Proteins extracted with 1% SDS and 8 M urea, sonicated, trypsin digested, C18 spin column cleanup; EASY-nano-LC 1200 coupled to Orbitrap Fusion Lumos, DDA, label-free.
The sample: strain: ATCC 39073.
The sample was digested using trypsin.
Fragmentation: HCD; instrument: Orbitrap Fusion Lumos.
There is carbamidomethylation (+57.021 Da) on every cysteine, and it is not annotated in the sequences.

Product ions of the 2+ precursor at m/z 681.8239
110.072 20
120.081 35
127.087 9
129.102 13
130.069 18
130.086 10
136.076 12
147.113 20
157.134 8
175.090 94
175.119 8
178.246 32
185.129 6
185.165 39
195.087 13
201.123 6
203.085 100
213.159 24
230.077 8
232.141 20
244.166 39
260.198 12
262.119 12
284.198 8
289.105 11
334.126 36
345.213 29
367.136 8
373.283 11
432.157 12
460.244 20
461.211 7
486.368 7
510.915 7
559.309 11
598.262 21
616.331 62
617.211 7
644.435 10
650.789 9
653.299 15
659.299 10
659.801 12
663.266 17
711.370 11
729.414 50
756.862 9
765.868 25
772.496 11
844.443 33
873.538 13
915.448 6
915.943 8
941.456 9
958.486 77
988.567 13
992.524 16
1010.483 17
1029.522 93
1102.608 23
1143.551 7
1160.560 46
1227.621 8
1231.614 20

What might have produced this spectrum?
1. MAMANDLGVDTPK (very strong, 99%)

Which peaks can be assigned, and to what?
129.10	y_1-H2O
130.09	y_1-NH3
147.11	y_1
175.09	a_2
203.09	b_2
230.08	ND internal
244.17	y_2
334.13	b_3
345.21	y_3
432.16	MAND internal
460.24	y_4
559.31	y_5
616.33	y_6
617.21	b_6-NH3
729.41	y_7
844.44	y_8
941.46	y_9-NH3
958.49	y_9
1029.52	y_10
1160.56	y_11

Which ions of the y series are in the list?
y1, y2, y3, y4, y5, y6, y7, y8, y9, y10 and y11.

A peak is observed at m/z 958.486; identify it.
That's y_9 at m/z 958.486, in other words the last 9 residues (NDLGVDTPK), charge 1+.